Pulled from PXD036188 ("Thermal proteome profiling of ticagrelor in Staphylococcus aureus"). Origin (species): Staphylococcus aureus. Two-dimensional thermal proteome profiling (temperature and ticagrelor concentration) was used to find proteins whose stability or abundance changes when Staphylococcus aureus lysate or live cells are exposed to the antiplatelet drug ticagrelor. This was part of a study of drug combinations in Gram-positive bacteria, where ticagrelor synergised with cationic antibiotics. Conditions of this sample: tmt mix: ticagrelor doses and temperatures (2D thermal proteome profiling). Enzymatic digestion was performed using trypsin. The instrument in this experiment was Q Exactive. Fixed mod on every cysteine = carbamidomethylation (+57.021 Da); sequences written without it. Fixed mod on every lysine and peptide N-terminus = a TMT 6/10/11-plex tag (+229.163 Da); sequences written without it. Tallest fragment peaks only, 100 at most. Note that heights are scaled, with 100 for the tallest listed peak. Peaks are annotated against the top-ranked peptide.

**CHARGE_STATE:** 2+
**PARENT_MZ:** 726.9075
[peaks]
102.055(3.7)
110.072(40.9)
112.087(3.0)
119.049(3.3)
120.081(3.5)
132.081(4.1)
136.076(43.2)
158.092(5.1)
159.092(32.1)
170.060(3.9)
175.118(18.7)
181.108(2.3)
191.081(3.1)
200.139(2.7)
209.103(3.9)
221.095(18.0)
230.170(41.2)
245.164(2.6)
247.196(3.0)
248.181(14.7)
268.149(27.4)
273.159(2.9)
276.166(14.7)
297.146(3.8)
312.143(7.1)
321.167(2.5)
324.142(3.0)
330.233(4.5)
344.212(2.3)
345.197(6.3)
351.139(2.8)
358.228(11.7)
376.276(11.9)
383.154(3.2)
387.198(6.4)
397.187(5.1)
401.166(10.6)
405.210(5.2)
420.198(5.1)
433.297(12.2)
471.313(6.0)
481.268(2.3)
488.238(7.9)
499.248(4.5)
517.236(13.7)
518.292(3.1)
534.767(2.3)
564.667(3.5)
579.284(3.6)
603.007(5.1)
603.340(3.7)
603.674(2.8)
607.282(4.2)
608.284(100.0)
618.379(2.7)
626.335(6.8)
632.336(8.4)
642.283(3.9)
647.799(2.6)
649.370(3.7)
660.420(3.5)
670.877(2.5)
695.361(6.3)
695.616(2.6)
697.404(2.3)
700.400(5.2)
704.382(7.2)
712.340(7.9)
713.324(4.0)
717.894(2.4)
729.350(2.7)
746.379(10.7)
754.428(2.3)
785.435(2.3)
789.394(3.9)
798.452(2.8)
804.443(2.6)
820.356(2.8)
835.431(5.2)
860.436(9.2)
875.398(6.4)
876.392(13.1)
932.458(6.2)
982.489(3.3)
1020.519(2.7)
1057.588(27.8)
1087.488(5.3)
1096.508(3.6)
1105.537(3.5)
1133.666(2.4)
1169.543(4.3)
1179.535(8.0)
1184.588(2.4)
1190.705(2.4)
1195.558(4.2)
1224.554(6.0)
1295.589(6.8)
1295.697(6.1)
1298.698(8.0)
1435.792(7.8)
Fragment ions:
intact tag	230.170
y2+	433.297
y1+	376.276
b1+	358.228
b2+	471.313
y6+	835.431
a1+	330.233
Imm-E	102.055
y4+	649.370
Imm-F	120.081
b7+	1020.519
b3+	618.379
b5+	804.443
Candidate sequences:
- QLFGESEGK, probability 0.90
Modified residues: only the fixed ones
Molecular formula: C59[13C]8H107N13[15N]2O20
Calculated mass: 1451.8026 Da
Error: -1.5 ppm
Intensity explained: 14%
Source protein: Glucose-6-phosphate isomerase (pgi, P64194)
Location: 281-289